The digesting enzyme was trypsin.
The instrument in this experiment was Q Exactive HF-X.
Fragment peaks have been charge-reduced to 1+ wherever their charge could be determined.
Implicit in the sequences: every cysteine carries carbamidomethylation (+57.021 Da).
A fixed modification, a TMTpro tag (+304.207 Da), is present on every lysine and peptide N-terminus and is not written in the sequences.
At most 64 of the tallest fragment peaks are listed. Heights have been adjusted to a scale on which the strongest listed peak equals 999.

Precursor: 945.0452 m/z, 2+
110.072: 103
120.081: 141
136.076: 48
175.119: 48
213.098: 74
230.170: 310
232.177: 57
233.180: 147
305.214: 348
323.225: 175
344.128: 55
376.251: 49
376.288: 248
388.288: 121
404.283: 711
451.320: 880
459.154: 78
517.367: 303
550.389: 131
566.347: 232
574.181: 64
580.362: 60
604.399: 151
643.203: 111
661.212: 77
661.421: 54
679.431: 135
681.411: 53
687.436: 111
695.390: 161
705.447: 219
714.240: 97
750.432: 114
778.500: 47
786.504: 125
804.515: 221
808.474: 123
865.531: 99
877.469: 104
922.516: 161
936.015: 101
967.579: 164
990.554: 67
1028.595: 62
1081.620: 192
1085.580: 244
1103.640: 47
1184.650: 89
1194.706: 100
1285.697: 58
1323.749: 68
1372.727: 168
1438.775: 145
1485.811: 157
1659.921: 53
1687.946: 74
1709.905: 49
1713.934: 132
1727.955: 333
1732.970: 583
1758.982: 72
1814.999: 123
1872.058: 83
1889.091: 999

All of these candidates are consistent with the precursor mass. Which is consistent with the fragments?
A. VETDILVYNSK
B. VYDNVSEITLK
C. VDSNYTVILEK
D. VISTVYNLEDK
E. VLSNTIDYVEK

Answer: D
How many b and y ions match? 4 for A, 4 for B, 5 for C, 20 for D and 10 for E.

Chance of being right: 99%
What each peak is: 1889.091 -> precursor, 451.320 -> y1, 404.283 -> b1, 305.214 -> intact tag, 517.367 -> b2, 376.288 -> a1, 1085.580 -> y6, 566.347 -> y2, 804.515 -> b5, 705.447 -> b4, 1081.620 -> b7, 1372.727 -> y9, 967.579 -> b6, 922.516 -> y5, 695.390 -> y3, 1485.811 -> y10, 604.399 -> b3, 1438.775 -> b10, 786.504 -> b5-H2O, 808.474 -> y4, 687.436 -> b4-H2O, 1194.706 -> b8, 1184.650 -> y7, 1323.749 -> b9, 1285.697 -> y8, 136.076 -> immonium Y